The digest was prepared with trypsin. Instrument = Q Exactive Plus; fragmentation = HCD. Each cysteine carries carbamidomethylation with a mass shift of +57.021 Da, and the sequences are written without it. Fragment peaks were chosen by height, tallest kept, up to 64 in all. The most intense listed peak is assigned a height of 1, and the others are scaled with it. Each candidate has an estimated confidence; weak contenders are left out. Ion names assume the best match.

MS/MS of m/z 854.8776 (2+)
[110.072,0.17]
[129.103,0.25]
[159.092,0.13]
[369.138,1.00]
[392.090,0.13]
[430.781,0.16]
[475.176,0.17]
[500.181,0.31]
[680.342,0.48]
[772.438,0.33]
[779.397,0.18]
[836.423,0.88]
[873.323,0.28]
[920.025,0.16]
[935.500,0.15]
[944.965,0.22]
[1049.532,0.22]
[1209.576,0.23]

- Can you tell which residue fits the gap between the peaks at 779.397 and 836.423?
  The interval measures 57.026 and matches glycine (G), residue mass 57.021.

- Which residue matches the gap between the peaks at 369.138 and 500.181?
  It works out to 131.043, which fits methionine (M) (residue mass 131.040).

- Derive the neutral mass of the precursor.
  Subtract 1.00728 from the m/z and multiply the result by 2: 1707.741 Da.

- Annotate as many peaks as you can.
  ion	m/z
y6	680.342
y7	779.397
y8	836.423
y9	935.500
y10	1049.532
y11	1209.576
b3	369.138
b4	500.181
b7	873.323

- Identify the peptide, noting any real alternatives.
  1. (pyro)-QEQMCNVGVSM(ox)GLTR (firm)

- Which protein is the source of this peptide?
  Guanine nucleotide-binding protein-like 3 (GNL3, Q9BVP2), residues 276 to 290.

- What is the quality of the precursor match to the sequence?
  Since the calculated m/z is 854.8762, the error works out to +1.6 ppm.

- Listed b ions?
  b3, b4 and b7.